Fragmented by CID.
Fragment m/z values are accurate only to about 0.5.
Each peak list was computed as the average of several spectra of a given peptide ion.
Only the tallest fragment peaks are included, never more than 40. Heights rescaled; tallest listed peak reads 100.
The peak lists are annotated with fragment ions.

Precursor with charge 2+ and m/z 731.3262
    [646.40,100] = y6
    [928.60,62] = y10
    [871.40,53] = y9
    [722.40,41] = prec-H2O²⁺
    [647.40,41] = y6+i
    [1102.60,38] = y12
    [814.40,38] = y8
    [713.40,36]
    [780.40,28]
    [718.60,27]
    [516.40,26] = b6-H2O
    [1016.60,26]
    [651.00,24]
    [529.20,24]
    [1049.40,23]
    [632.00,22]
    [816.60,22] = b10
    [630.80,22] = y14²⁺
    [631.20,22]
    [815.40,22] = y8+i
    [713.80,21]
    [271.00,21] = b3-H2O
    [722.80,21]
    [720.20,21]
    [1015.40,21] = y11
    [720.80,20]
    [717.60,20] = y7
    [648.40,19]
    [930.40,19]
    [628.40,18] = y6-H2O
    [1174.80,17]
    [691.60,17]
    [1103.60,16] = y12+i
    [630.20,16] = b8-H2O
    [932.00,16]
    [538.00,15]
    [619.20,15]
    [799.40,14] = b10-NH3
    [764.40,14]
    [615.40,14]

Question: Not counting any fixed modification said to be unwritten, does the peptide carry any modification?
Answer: The answer is no.

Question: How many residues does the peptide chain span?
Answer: The peptide is 16 residues long.

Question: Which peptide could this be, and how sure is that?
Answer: SNSASSGGPAPEESGK
Est. probability: 99%

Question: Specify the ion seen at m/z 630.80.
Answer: The signal at m/z 630.80 corresponds to y14²⁺, namely the last 14 residues (SASSGGPAPEESGK), charge 2+.

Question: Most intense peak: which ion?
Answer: mz=646.40; ion=y6; description=the last 6 residues (PEESGK), charge 1+